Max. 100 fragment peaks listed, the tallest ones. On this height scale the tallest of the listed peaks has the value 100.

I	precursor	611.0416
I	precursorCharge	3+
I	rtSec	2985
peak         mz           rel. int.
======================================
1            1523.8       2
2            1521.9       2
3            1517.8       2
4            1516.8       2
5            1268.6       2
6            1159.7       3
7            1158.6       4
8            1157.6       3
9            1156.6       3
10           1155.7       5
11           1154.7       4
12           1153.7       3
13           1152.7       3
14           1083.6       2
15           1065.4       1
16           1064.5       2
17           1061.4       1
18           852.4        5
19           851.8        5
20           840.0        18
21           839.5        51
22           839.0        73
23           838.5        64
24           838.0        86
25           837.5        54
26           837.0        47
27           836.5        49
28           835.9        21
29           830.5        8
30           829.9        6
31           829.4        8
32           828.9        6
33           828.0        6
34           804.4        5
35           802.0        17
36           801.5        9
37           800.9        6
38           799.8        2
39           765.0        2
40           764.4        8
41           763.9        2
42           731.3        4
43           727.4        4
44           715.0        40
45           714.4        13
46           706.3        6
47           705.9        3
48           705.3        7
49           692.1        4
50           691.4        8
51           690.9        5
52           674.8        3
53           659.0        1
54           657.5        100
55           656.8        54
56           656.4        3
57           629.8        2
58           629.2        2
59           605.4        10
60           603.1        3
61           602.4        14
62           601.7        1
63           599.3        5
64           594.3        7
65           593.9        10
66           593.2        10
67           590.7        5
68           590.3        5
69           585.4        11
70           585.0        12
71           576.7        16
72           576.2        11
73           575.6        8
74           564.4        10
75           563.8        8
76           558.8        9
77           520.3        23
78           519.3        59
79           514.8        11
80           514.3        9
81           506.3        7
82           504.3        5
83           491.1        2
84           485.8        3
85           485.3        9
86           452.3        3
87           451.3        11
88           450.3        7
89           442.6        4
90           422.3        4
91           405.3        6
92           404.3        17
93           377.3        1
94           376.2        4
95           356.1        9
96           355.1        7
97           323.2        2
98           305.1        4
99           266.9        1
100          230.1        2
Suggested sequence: [TMTpro]-VDGEVGSK[TMTpro]K[TMTpro]
Probability correct: 90%
Modifications: a TMTpro tag on the N-terminus, a TMTpro tag on K8 and a TMTpro tag on K9
Chemical formula: C62[13C]21H142N14[15N]6O24
Calculated mass: 1830.1032 Da
Cleavages seen: 6 of 8
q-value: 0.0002
Observed mass: 1830.103 Da
Residues whose order the peaks leave open: G3-E4, S7-K8
Matched peaks:
mz,ion
451.3,y1
485.8,y3++
514.8,y4++
563.8,y5++
656.8,y7++
714.4,y8++
404.3,b1
519.3,b2
705.3,b4
804.4,b5
690.9,b8++
422.3,b6-H2O++
605.4,parent-H2O+++
405.3,b1 isotope
452.3,y1 isotope
520.3,b2 isotope

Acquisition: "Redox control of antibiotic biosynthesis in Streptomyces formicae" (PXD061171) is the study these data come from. Source organism: Streptomyces formicae. Sample conditions: material: whole-cell biomass; medium: SFM agar; time: 5 days growth. The enzyme used for digestion was trypsin. Spectra were acquired by CID fragmentation; the instrument was Orbitrap Eclipse. Fragments were measured at unit resolution, so match them within 0.5 m/z.